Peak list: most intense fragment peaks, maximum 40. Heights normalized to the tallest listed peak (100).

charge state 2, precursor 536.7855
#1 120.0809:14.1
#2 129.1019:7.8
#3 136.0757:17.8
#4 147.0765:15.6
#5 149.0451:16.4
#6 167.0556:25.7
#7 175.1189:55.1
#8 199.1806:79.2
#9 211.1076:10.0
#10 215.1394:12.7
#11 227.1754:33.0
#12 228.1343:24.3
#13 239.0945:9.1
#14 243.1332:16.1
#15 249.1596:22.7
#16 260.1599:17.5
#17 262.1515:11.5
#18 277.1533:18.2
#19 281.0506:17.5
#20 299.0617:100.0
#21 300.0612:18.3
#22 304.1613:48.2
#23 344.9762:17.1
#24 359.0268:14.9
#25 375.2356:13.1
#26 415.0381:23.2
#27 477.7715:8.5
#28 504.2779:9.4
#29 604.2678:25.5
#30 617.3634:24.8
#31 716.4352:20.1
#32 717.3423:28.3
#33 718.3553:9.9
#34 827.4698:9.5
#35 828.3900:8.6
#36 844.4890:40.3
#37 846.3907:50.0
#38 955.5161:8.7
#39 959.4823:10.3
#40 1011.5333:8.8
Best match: LLELANDER (confidence 99%)
Mods: none; Precursor error: +0.4 ppm; Share of listed intensity explained: 34%; Bonds covered: 5 of 8; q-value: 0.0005; From protein: VWFA domain-containing protein (PTSG_03387, F2U521); Organism: Salpingoeca rosetta; Observed mass: 1071.556 Da; Residues whose order the peaks leave open: E3-L4, A5-D7
Peak assignments: 175.1189 = y1; 304.1613 = y2; 604.2678 = y5; 846.3907 = y7; 959.4823 = y8; 227.1754 = b2; 828.3900 = y7-H2O; 199.1806 = a2

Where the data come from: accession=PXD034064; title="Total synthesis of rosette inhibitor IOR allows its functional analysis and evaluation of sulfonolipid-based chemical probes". The protein sample was treated with trypsin for digestion.